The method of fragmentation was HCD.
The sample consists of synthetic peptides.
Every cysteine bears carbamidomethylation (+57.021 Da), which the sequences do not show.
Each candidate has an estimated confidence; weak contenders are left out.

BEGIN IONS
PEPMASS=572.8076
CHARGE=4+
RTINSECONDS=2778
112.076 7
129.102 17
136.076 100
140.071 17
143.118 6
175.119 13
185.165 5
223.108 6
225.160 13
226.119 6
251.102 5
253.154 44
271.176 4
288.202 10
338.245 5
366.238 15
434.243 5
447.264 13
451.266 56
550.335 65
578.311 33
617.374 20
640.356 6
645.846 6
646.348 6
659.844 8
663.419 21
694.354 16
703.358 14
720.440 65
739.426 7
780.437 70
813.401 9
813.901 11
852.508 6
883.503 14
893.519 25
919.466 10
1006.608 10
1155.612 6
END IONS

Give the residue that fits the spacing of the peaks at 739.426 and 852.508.
The step is 113.082; leucine or isoleucine (L/I) has residue mass 113.084 and matches it.

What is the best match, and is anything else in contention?
GVKAFHVLSTDYSYGLVYLR
Estimated confidence: secure, 99%
Alternatives: none

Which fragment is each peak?
Imm-Y	136.076
y6	720.440
y4	550.335
y3	451.266
b11++	578.311
y5	663.419
a2	129.102
b13-H2O++	694.354
b13++	703.358
y7	883.503
y1	175.119
b15++ M+1	813.901
y2	288.202
b15++	813.401
b12++	659.844
b7	739.426
b6	640.356
internal YS-CO	223.108
b11	1155.612
b8	852.508
y3-NH3	434.243
internal YS	251.102
y2-NH3	271.176

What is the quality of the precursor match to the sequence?
m/z (calc) = 572.8073; error = +0.5 ppm.

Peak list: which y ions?
y1, y2, y3, y4, y5, y6 and y7.

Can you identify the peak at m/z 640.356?
Peak m/z 640.356 -> b6: the first 6 residues (GVKAFH), charge 1+.